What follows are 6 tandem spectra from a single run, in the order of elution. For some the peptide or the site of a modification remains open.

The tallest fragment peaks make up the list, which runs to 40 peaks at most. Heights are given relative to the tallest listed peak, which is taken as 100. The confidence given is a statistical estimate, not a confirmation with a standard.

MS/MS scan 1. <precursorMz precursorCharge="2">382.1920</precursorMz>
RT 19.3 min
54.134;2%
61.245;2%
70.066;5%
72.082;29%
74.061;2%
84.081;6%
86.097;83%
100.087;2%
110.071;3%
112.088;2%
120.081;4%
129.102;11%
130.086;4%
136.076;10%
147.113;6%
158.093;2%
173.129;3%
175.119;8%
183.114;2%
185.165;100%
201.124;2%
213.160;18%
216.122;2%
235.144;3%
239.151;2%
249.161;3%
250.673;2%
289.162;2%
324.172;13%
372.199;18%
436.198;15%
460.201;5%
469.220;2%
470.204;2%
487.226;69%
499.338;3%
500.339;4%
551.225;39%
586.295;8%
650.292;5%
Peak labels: y1 +R 175.119; y4 +GGM(ox) 436.198; y5 +D 551.225; y6 +V 650.292; b2 +LV 213.160; y1-NH3 158.093; y4-CH4SO 372.199; y5-CH4SO 487.226; y6-CH4SO 586.295; a2 185.165; V immonium 72.082; L/I immonium 86.097; R-NH3 immonium 112.088
Peptide call: LVDGGM(ox)R (0.98)
Precursor mass error: +0.0 ppm; Intensity explained: 79%; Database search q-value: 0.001

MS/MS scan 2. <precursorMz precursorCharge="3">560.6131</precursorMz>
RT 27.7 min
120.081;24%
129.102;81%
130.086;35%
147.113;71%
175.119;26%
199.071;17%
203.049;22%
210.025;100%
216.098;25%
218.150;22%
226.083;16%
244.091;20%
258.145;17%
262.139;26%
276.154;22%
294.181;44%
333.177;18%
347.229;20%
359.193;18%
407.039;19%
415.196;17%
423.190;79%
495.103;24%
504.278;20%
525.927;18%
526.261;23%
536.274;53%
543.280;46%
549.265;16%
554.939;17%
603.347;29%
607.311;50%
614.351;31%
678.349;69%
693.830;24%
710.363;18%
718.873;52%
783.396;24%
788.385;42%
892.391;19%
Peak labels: y1 +K 147.113; y2 +F 294.181; y5^2 +ELE 333.177; y11^2 718.873; y12^2 +E 783.396; b2 +NE 244.091; b11^2 693.830; y1-H2O 129.102; y1-NH3 130.086; y11-NH3^2 710.363; b2-H2O 226.083; a2 216.098; precursor-NH3^3 554.939; F immonium 120.081
Peptide call: NENEETK(me)RELEFK (0.25); or NENEETKR(me)ELEFK (0.20); or NENE(me)ETKRELEFK (0.10); or NENEE(me)TKRELEFK (0.10)
The doubt is over which residue is modified.

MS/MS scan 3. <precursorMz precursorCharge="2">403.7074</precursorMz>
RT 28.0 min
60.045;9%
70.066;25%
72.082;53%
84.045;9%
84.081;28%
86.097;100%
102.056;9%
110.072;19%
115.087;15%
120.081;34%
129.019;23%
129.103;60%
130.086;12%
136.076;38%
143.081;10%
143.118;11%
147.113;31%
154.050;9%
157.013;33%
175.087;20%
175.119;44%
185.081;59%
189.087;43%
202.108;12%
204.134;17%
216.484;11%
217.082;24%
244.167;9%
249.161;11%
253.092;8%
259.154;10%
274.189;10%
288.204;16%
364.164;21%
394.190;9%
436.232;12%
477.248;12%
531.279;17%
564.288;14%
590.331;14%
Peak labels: y1 +K 147.113; y2 +G 204.134; y3 +C(cam) 364.164; y4 +L 477.248; y5 +L 590.331; b2 +SE 217.082; y1-H2O 129.103; y1-NH3 130.086; a1 60.045; a2 189.087; E-H2O immonium 84.045; K-NH3 immonium 84.081; L/I immonium 86.097; E immonium 102.056
Peptide call: SELLC(cam)GK (0.99)
Precursor mass error: -0.2 ppm; Intensity explained: 42%; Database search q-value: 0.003; Specificity: one end was not made by the enzyme

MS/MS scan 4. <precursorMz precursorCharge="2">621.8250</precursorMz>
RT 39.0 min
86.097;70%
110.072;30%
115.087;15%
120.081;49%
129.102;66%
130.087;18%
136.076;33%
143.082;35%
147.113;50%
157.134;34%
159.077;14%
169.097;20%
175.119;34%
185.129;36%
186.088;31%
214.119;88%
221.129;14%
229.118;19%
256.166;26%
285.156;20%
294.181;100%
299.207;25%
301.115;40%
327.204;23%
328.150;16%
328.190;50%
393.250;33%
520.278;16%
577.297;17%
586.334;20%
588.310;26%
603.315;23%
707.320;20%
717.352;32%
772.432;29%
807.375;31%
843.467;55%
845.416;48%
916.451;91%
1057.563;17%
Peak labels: y1 +R 175.119; y5 586.334; y7 +SV 772.432; y8 +A 843.467; y10 +DV 1057.563; b2 +GQ 186.088; b3 +D 301.115; y10-H2O^2 520.278
Peptide call: GQDVASVVQSPR (0.95)
Precursor mass error: -0.8 ppm; Intensity explained: 17%; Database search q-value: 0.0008
Probably mixed in: AAAIAQEAEAAAR, charge 2, m/z 621.83; its peaks: b2 143.082; b3 214.119; b4 327.204; y6 588.310; y7 717.352; y8 845.416; y9 916.451

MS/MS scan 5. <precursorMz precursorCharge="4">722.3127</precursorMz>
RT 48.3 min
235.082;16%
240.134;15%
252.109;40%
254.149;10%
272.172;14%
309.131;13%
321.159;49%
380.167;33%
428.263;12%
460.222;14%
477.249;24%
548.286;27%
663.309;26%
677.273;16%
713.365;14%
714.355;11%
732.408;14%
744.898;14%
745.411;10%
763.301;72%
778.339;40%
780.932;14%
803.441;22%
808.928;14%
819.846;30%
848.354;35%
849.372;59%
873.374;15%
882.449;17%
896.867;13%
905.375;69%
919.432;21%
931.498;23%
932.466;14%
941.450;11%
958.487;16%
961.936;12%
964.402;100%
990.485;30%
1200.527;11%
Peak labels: y2 +C(pam)K 321.159; y4 +GV 477.249; y5 +A 548.286; y6 +D 663.309; y7 +D 778.339; y8 +A 849.372; y9 +D 964.402; b2 +NH 252.109; b3 +G 309.131; b4 +A 380.167; b12^2 677.273; b14^2 +GD 763.301; b15^2 +L 819.846; b16^2 +G 848.354; b17^2 +N 905.375; y4-NH3 460.222; b2-NH3 235.082; b17-NH3^2 896.867
Peptide call: NHGAPDDEDRM(ox)VGDLGNIDADDAGVC(pam)K (0.70)

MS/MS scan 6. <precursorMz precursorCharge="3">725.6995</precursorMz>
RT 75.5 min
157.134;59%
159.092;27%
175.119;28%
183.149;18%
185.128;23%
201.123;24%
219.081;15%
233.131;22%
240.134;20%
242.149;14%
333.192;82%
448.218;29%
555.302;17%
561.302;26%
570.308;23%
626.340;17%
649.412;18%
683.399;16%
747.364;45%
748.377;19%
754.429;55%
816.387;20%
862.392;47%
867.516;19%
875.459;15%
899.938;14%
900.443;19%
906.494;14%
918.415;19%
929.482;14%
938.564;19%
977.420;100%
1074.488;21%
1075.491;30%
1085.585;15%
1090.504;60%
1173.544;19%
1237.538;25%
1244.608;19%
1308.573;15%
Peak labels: y2 +WK 333.192; y3 +D 448.218; y4 +L 561.302; y6 +GE 747.364; y7 +D 862.392; y8 +D 977.420; y9 +I 1090.504; y10 +M(ox) 1237.538; y11 +A 1308.573; b2 +AI 185.128; b7 754.429; b8 +L 867.516; b10 +AM(ox) 1085.585; y10-CH4SO 1173.544; a2 157.134; int(AM(ox)) 219.081; W immonium 159.092
Peptide call: AIKPLGC(pam)LAM(ox)IDDGELDWK (0.70)

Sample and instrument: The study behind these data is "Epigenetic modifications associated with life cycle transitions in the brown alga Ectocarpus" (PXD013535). Material from Ectocarpus siliculosus was analysed. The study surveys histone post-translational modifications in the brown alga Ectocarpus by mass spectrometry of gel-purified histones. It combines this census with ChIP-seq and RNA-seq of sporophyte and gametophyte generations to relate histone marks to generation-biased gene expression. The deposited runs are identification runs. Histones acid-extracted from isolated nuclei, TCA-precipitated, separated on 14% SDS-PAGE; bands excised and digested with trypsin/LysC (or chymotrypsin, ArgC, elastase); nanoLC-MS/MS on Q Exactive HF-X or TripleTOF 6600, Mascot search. Conditions of this sample: strain: Ec32; material: histones from isolated nuclei; extract: acid-extracted histones, SDS-PAGE gel band, protease digest. Proteins were cut into peptides with trypsin. Fragment spectra were generated by HCD and measured on Q Exactive HF-X.